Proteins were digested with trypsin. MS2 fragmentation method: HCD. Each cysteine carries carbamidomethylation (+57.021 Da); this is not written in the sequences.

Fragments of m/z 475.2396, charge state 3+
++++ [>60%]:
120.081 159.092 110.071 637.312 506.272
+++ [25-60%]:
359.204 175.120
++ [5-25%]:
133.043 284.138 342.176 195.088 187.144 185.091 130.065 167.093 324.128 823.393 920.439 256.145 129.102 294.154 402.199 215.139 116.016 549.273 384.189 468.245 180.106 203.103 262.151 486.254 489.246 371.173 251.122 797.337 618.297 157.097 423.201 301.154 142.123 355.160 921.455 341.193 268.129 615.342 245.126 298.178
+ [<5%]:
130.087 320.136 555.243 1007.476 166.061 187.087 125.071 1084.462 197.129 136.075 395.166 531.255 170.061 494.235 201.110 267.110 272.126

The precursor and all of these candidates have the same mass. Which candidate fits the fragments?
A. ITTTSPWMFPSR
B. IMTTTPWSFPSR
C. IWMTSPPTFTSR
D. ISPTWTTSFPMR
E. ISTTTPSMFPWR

Result: A, ITTTSPWMFPSR. Matching the b and y ions to the spectrum gives 10 for A, 6 for B, 2 for C, 3 for D and 3 for E.

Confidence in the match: confident
Fragment matches: 120.08 imm F; 157.10 internal SP-CO; 159.09 imm W; 175.12 y1; 180.11 y3++; 185.09 internal SP; 187.14 a2; 197.13 b2-H2O; 203.10 internal TT; 215.14 b2; 245.13 y2-NH3; 256.15 internal PW-CO; 262.15 y2; 284.14 internal PW; 298.18 b3-H2O; 341.19 y3-H2O; 342.18 y3-NH3; 359.20 y3; 371.17 internal SPW; 486.25 b5-H2O; 489.25 y4-NH3; 506.27 y4; 637.31 y5; 823.39 y6; 920.44 y7; 1007.48 y8